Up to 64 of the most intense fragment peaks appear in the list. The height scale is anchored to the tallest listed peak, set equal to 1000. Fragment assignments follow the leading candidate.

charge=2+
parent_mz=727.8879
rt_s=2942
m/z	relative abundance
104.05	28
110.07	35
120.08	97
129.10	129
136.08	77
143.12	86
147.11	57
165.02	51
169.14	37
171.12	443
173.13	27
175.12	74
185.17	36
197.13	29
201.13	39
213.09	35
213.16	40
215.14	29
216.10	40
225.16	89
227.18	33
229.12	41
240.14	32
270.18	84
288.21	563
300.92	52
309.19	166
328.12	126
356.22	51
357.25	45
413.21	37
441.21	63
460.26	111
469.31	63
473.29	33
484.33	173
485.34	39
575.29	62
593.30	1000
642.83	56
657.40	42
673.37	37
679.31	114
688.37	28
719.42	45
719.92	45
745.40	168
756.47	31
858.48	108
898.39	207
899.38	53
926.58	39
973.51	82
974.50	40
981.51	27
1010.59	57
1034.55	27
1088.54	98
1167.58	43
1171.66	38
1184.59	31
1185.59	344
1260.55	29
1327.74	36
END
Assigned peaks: 143.12 a2+ | 169.14 VP-CO internal | 171.12 b2+ | 175.12 y1+ | 197.13 VP internal | 201.13 DI-CO internal | 213.09 PN(+0.98) internal | 229.12 DI internal | 270.18 b3+ | 288.21 y2+ | 328.12 PN(+0.98)D internal | 441.21 PN(+0.98)DI internal | 460.26 y4+ | 575.29 y5+ | 593.30 y11++ | 642.83 y12++ | 688.37 y6+ | 745.40 y7+ | 858.48 y8+ | 973.51 y9+ | 1088.54 y10+ | 1167.58 b12+ | 1185.59 y11+
Best candidate: VAVPN(+0.98)DIGIDGDIR
Probability: 99%
PTMs: deamidation on N5; Chemical formula: C62H103N17O23; Calculated mass: 1453.7413 Da; Mass error: +13.7 ppm; Matched intensity: 61%; Bond coverage: 11 of 13; Precursor neutral mass: 1453.761 Da; Order taken from the database: V1-A2, G11-D12

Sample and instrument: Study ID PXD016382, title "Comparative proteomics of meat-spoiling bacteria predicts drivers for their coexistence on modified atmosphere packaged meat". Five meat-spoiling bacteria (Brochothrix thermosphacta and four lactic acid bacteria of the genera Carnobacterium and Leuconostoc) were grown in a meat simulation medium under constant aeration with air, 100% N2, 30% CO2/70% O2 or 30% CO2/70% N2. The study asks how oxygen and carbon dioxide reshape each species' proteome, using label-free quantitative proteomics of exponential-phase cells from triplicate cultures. Recorded for this sample: material: bacterial cells; medium: meat simulation medium; time: exponential growth phase. Cleaved with trypsin. Instrument used: Q Exactive HF-X. Fragmentation used: HCD.